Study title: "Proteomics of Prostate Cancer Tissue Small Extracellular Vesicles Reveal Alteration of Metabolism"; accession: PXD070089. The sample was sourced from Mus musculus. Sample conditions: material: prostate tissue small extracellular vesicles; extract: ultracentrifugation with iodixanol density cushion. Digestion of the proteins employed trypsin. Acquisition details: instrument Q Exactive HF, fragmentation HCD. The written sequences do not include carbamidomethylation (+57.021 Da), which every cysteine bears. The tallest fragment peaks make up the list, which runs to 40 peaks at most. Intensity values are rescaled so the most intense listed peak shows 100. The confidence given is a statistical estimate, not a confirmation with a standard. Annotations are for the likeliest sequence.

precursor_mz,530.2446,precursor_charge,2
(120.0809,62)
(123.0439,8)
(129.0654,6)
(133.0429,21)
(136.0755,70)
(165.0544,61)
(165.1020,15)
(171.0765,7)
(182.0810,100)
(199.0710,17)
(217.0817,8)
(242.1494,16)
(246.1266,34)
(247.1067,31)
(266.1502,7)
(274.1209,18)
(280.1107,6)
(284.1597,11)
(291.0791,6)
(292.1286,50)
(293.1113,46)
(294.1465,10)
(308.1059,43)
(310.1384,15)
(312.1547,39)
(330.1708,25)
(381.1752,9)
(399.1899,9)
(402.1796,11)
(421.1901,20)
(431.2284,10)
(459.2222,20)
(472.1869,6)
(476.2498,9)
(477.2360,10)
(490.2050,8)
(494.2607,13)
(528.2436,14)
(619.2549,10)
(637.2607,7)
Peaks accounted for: 120.0809 (imm F), 133.0429 (imm C(cam)), 136.0755 (imm Y), 182.0810 (y1), 199.0710 (b2-H2O), 217.0817 (b2), 242.1494 (internal IQ), 246.1266 (internal CI-CO), 274.1209 (internal CI), 280.1107 (internal FC-CO), 292.1286 (y2-H2O), 293.1113 (y2-NH3), 308.1059 (internal FC), 310.1384 (y2), 312.1547 (b3-H2O), 330.1708 (b3), 402.1796 (internal CIQ), 421.1901 (internal IFC), 459.2222 (b4-H2O), 477.2360 (b4), 619.2549 (b5-H2O), 637.2607 (b5)
Sequences that fit:
1) ESIFCIQY (99%)
Theoretical neutral mass: 1058.4743 Da | Precursor error: +0.3 ppm | Precursor neutral mass: 1058.475 Da | Specificity: one end was not made by the enzyme